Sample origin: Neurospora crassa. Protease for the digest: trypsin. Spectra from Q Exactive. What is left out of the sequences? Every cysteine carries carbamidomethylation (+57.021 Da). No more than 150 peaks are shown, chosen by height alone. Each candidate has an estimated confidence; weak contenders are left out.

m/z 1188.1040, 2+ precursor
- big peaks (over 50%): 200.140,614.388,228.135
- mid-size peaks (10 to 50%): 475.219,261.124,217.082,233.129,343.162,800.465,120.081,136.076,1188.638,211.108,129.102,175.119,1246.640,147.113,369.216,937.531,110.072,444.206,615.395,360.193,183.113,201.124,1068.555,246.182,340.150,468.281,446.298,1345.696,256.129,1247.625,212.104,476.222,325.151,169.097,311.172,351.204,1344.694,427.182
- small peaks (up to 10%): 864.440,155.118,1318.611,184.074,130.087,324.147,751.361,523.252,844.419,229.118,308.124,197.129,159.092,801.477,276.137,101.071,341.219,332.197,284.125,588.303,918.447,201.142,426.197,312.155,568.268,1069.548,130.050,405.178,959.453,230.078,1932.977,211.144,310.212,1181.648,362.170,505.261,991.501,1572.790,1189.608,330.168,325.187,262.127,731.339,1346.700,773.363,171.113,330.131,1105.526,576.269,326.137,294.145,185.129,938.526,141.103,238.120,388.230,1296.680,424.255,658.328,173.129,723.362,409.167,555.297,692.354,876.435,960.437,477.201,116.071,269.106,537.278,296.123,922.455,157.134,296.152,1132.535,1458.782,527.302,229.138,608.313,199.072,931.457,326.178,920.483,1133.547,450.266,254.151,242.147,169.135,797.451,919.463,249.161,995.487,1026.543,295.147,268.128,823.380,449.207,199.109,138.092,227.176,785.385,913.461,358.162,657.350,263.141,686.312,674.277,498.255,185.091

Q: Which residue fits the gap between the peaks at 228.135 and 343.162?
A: Subtraction gives 115.027, which matches the residue mass of aspartate (D) (115.027).

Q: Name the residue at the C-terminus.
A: K, that is, lysine.

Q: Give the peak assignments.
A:
immonium H	110.072
y1-H2O	129.102
y1-NH3	130.087
immonium Y	136.076
int(PA-CO)	141.103
y1	147.113
immonium W	159.092
int(PA)	169.097
int(TP-CO)	171.113
int(SL-CO)	173.129
int(SL-H2O)	183.113
int(DT-H2O)	199.072
int(TP)	199.109
a2	200.140
int(SL)	201.124
a2 13C	201.142
b2-NH3	211.108
int(DT)	217.082
b2	228.135
int(LD)	229.118
b2 13C	229.138
int(PY-CO)	233.129
int(PAS-H2O)	238.120
y2	246.182
int(PAS)	256.129
int(PY)	261.124
int(PY) 13C	262.127
int(YV)	263.141
int(MH)	269.106
int(HW-CO)	296.152
int(LDT-H2O)	312.155
int(HW)	324.147
b3-H2O	325.151
b3-NH3	326.137
int(LDT)	330.168
b3	343.162
int(PYV)	360.193
int(TPY)	362.170
int(PASL)	369.216
b4-H2O	426.197
b4-NH3	427.182
b4	444.206
y4	446.298
int(PASLV)	468.281
int(PYVD)	475.219
int(PYVD) 13C	476.222
int(DTPY)	477.201
b5-H2O	523.252
int(LMHW)	568.268
int(PYVDL)	588.303
y6	614.388
y6 13C	615.395
b6-H2O	686.312
b7-H2O	785.385
y7	800.465
y8	937.531
y8 13C	938.526
y9	1068.555
y10	1181.648
y11	1344.694
y11 13C	1345.696
y11 13C2	1346.700

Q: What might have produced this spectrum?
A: NLDTPYVDLYLMHWPASLVK
Conf.: very high
Not ruled out: none close

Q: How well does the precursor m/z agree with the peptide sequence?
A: The error is -4.1 ppm relative to the theoretical m/z of 1188.1088.